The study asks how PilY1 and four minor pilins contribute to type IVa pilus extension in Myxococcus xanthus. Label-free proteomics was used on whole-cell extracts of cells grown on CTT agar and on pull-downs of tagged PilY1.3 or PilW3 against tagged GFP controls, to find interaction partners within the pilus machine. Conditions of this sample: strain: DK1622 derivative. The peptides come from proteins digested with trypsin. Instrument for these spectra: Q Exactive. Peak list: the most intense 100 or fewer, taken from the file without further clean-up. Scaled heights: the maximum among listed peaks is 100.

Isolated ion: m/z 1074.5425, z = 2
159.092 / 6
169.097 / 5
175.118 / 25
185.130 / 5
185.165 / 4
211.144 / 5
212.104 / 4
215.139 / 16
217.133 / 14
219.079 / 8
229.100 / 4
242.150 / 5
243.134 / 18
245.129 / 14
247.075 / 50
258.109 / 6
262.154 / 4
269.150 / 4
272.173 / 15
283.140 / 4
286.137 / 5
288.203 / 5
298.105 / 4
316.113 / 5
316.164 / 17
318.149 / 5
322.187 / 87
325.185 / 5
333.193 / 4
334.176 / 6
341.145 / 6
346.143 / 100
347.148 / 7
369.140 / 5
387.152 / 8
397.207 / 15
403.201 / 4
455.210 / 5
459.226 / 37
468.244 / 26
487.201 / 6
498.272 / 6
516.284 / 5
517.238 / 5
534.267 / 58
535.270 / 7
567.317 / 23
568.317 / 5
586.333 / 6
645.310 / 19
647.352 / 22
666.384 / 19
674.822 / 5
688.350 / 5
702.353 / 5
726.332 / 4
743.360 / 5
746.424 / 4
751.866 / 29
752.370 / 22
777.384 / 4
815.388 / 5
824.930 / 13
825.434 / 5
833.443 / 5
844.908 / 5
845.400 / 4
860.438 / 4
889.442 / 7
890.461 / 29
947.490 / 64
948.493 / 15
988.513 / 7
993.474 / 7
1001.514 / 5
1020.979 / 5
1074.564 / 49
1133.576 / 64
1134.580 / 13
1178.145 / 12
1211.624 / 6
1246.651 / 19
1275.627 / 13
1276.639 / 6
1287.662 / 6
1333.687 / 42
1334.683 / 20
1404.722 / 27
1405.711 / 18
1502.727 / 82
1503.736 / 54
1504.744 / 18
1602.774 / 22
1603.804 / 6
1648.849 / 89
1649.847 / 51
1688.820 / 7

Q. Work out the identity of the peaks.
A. 175.118 y1 +R | 322.187 y2 +F | 534.267 y4 +PD | 647.352 y5 +L | 746.424 y6 +V | 833.443 y7 +S | 890.461 y8 +G | 947.490 y9 +G | 1133.576 y10 +W | 1246.651 y11 +L | 1333.687 y12 +S | 1404.722 y13 +A | 1648.849 y15 +PF | 824.930 y15^2 | 860.438 y16^2 +A | 243.134 b2 +IE | 815.388 b8 | 517.238 y4-17 | 726.332 b7-18 | 215.139 a2 | 169.097 internal AP | 211.144 internal LP | 217.133 internal PF-28 | 245.129 internal PF | 258.109 internal EGA | 298.105 internal EEG-18 | 316.113 internal EEG | 316.164 internal APF | 387.152 internal EEGA | 516.284 internal PFASL | 159.092 immonium W | 535.270 y4 iso1 | 825.434 y15^2 iso1 | 948.493 y9 iso1 | 1134.580 y10 iso1 | 1334.683 y12 iso1 | 1649.847 y15 iso1

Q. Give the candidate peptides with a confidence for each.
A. IEEGAPFASLWGGSVLPDFR
Confidence: secure, 99%
Other contenders: none

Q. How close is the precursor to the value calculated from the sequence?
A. Calc. m/z 1074.5417, error +0.8 ppm.

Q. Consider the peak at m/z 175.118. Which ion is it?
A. Ion y1 is the peak at m/z 175.118: the last residue (R), charge 1+.